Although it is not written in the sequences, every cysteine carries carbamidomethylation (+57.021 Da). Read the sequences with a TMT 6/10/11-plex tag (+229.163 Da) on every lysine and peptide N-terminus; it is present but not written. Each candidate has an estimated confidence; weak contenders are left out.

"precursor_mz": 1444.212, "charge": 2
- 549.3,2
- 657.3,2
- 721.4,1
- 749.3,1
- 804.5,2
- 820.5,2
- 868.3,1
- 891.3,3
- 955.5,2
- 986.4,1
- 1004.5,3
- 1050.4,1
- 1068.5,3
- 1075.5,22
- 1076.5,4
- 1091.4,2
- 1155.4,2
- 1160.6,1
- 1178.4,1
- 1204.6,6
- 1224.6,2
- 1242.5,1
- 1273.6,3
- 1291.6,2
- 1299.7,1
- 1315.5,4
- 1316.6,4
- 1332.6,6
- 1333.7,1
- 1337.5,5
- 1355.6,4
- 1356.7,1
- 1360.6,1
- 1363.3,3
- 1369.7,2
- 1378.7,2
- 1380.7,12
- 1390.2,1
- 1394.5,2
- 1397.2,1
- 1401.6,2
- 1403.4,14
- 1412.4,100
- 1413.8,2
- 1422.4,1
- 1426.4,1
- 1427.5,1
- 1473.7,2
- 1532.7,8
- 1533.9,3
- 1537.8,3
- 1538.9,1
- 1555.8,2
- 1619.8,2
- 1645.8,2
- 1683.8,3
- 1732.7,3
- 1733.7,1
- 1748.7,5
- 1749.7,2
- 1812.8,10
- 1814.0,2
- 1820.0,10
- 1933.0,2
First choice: SQM(+15.99)EFSISSLSIQEPSAATVTSDAR - 99%
Modifications: oxidation on M3
Chemical formula: C118[13C]4H200N31[15N]O46S
Monoisotopic mass: 2886.4120 Da
Intensity explained: 38%
Bonds covered: 11 of 24
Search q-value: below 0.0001
Source protein: Uncharacterized protein C1orf198 homolog (Q8C3W1)
Taxon: Mus musculus
Neutral mass: 2886.409 Da
Order not shown by the fragments: S1-S6, S11-I12, P15-S16, T19-R25
Ion assignments:
- 549.3,2 [?]
- 657.3,2 [?]
- 721.4,1 [?]
- 749.3,1 [y(7)+]
- 804.5,2 [?]
- 820.5,2 [y(8)+]
- 868.3,1 [?]
- 891.3,3 [y(9)+]
- 955.5,2 [b(6)+]
- 986.4,1 [?]
- 1004.5,3 [?]
- 1050.4,1 [?]
- 1068.5,3 [b(7)+]
- 1075.5,22 [y(11)+]
- 1076.5,4 [y(11)+ isotope]
- 1091.4,2 [?]
- 1155.4,2 [b(8)+]
- 1160.6,1 [?]
- 1178.4,1 [?]
- 1204.6,6 [y(12)+]
- 1224.6,2 [?]
- 1242.5,1 [?]
- 1273.6,3 [?]
- 1291.6,2 [?]
- 1299.7,1 [?]
- 1315.5,4 [y(13)-NH3+]
- 1316.6,4 [?]
- 1332.6,6 [y(13)+]
- 1333.7,1 [y(13)+ isotope]
- 1337.5,5 [b(10)-H2O+]
- 1355.6,4 [b(10)+]
- 1356.7,1 [b(10)+ isotope]
- 1360.6,1 [?]
- 1363.3,3 [?]
- 1369.7,2 [?]
- 1378.7,2 [?]
- 1380.7,12 [?]
- 1390.2,1 [?]
- 1394.5,2 [?]
- 1397.2,1 [?]
- 1401.6,2 [?]
- 1403.4,14 [?]
- 1412.4,100 [?]
- 1413.8,2 [?]
- 1422.4,1 [?]
- 1426.4,1 [?]
- 1427.5,1 [?]
- 1473.7,2 [?]
- 1532.7,8 [y(15)+]
- 1533.9,3 [?]
- 1537.8,3 [b(12)-H2O+]
- 1538.9,1 [b(12)-H2O+ isotope]
- 1555.8,2 [b(12)+]
- 1619.8,2 [?]
- 1645.8,2 [y(16)+]
- 1683.8,3 [b(13)+]
- 1732.7,3 [y(17)+]
- 1733.7,1 [y(17)+ isotope]
- 1748.7,5 [?]
- 1749.7,2 [?]
- 1812.8,10 [b(14)+]
- 1814.0,2 [b(14)+ isotope]
- 1820.0,10 [y(18)+]
- 1933.0,2 [y(19)+]

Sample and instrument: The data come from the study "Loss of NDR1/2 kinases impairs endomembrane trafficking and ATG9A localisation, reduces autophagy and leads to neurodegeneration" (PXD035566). Biological source: Mus musculus. Hippocampus lysis, trypsin digestion, TMT 10-plex labelling, pooling, C18 cleanup, sequential TiO2/Fe-NTA phosphoenrichment (flow-through for total proteome), high-pH reversed-phase fractionation; DDA on Orbitrap Eclipse with HCD MS2 or SPS MS3. Conditions of this sample: strain: C57BL/6J background; material: hippocampus; time: postnatal day 20; extract: total proteome (phospho-enrichment flow-through), high-pH reversed-phase fraction; tmt mix: 5 control and 5 Ndr1/2 double knockout hippocampi; fraction: high-pH fraction 4. The digesting enzyme was trypsin. The fragmentation method was CID, and the measurements were made on Orbitrap Eclipse. Fragments were measured at unit resolution, so match them within 0.5 m/z.